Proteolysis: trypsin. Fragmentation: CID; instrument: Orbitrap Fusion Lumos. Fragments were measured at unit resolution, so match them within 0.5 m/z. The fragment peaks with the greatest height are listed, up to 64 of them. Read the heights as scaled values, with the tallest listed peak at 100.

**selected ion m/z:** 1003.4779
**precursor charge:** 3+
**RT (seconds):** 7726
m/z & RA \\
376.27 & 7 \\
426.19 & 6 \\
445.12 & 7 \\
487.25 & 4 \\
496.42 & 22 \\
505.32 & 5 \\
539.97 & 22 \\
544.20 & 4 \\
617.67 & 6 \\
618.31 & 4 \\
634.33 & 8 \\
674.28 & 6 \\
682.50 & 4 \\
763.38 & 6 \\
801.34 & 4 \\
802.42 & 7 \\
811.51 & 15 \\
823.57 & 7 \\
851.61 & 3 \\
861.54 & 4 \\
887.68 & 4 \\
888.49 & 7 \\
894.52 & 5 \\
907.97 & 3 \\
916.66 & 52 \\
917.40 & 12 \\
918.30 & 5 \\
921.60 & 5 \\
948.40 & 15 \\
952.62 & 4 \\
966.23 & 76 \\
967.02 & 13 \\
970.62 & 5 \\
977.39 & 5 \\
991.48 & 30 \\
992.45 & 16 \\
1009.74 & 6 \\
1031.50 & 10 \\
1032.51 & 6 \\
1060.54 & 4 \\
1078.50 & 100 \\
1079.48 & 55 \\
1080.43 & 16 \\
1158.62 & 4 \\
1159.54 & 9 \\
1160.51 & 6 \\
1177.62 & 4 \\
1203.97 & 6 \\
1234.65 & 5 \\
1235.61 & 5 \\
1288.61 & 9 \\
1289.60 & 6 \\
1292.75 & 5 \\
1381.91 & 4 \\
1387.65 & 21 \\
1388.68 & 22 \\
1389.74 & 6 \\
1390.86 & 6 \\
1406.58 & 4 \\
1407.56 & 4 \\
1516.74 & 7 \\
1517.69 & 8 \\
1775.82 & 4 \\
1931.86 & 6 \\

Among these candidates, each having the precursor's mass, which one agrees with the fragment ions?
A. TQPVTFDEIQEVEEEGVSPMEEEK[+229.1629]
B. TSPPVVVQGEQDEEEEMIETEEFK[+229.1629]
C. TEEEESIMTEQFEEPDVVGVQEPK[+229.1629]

It's A: TQPVTFDEIQEVEEEGVSPMEEEK[+229.1629].

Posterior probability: 99%
Fragment matches: 376.27 (y1), 426.19 (b4), 487.25 (y2-H2O), 496.42 (y6 2+), 505.32 (y2), 539.97 (y7 2+), 634.33 (y3), 674.28 (b6), 682.50 (y10 2+), 763.38 (y4), 802.42 (y12-H2O 2+), 811.51 (y12 2+), 823.57 (b14 2+), 894.52 (y5), 916.66 (b16 2+), 917.40 (y14-NH3 2+), 966.23 (b17 2+), 991.48 (y6), 992.45 (y6 13C), 1031.50 (b9), 1032.51 (b9 13C), 1060.54 (y7-H2O), 1078.50 (y7), 1079.48 (y7 13C), 1159.54 (b10 or y8-H2O), 1177.62 (y8), 1234.65 (y9), 1288.61 (b11), 1289.60 (b11 13C), 1387.65 (b12), 1388.68 (b12 13C), 1516.74 (b13), 1517.69 (b13 13C)